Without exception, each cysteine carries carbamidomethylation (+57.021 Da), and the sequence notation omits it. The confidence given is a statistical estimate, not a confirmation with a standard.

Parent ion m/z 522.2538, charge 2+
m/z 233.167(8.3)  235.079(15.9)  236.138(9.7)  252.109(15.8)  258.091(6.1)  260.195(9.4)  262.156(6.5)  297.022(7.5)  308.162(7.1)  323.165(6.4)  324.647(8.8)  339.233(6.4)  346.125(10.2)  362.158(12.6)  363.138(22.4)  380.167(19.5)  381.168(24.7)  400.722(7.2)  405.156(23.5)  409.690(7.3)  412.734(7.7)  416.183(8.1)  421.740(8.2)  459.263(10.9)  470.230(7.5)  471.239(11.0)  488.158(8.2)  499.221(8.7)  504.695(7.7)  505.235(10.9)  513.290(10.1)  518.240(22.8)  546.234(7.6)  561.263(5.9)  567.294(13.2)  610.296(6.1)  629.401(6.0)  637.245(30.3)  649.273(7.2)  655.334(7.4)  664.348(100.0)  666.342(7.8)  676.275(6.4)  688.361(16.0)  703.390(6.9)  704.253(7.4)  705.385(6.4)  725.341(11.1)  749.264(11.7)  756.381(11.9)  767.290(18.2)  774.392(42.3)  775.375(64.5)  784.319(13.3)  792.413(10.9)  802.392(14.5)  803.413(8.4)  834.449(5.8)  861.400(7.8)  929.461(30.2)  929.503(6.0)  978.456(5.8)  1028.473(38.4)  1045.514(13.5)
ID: NHQPCFLK (0.99)
PTMs: only the fixed ones | Molecular formula: C46H70N14O12S | Matched intensity: 47% | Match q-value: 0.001 | Protein match: Vesicular integral-membrane protein VIP36 (Lman2, Q9DBH5) | Organism: Mus musculus | Termini: one end was not made by the enzyme | Residues the ladder does not order: L7-K8
Ions assigned: 260.195 y2; 567.294 y4; 664.348 y5; 792.413 y6; 929.461 y7; 252.109 b2; 380.167 b3; 637.245 b5; 784.319 b6; 775.375 y6-NH3; 235.079 b2-NH3; 362.158 b3-H2O; 363.138 b3-NH3; 767.290 b6-NH3; 258.091 int. PC; 405.156 int. PCF; 518.240 int. PCFL

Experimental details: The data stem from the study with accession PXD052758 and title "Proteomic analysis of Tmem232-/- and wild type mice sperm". The sample was obtained from Mus musculus. Recorded for this sample: material: sperm from caudal epididymis; time: 8 weeks old; multiplexed genotypes: Tmem232 knockout and wild type. Cleaved with trypsin. Instrument | timsTOF Pro. The peak lists were processed by MaxQuant, which moves fragments of known charge to their 1+ m/z.